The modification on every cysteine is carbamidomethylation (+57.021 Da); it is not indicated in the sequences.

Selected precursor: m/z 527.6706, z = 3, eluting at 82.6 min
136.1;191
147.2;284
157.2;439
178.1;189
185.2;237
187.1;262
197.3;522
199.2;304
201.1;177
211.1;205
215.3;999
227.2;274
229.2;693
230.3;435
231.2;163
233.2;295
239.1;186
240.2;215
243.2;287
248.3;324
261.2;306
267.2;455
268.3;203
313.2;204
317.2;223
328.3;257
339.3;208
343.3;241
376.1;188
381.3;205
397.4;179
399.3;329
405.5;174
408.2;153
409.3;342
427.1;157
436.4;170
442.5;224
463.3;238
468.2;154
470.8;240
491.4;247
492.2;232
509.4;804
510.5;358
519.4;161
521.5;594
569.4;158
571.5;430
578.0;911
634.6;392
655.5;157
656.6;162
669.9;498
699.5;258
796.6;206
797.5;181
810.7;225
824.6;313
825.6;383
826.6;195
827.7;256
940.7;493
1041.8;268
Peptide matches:
1. ELALITLQKPIITK, high, 99%
Mods: none; Monoisotopic mass: 1579.9913 Da; Mass error: -0.8 ppm; Explained intensity: 35%; Backbone bonds with an ion: 10 of 13; Protein match: Large ribosomal subunit protein uL5 (rplE, Q9RXJ0); Protein positions: 56-69; Taxon: Deinococcus radiodurans; Order not fixed by the main ion series: E1-L2, P10-I12
Annotated peaks: y1 = 147.2, a2 = 215.3, b2 = 243.2, y2 = 248.3, y7-18^2 = 405.5, b4-18 = 409.3, y8^2 = 470.8, y9^2 = 521.5, y5 = 571.5, y10^2 = 578.0, y11^2 = 634.6, y12^2 = 669.9, y6 = 699.5, y7 = 827.7, y8 = 940.7, y9 = 1041.8

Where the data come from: The peptides come from proteins digested with trypsin. Fragmentation by HCD. Fragments were measured at unit resolution, so match them within 0.5 m/z.